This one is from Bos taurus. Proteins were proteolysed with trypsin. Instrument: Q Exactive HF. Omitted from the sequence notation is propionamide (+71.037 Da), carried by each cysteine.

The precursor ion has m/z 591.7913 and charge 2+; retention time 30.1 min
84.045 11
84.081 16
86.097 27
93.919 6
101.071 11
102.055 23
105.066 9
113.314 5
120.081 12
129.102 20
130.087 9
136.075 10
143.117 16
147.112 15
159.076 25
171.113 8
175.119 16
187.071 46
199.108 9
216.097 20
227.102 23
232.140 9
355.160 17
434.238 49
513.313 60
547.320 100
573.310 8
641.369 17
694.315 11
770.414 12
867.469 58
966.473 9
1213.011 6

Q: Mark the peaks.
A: 84.045: Imm-E-H2O, 86.097: Imm-L/I, 101.071: Imm-Q, 102.055: Imm-E, 143.117: internal LG-CO, 159.076: a2, 171.113: internal LG, 175.119: y1, 187.071: b2, 199.108: internal EP-CO, 227.102: internal EP, 232.140: y2, 355.160: internal PEQ, 434.238: y8^2+, 513.313: y5, 641.369: y6, 770.414: y7, 867.469: y8

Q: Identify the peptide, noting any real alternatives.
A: DAEPEQPALGR
Certainty: secure, 99%

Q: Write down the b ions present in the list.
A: b2.

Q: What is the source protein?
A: Podocin (NPHS2, A0AAA9TRZ2), residues 95 to 105.

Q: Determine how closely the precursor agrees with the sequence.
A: The m/z should be 591.7911 in theory, so the error is +0.3 ppm.

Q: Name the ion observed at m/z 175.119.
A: m/z 175.119, ion y1, the last residue (R), charge 1+.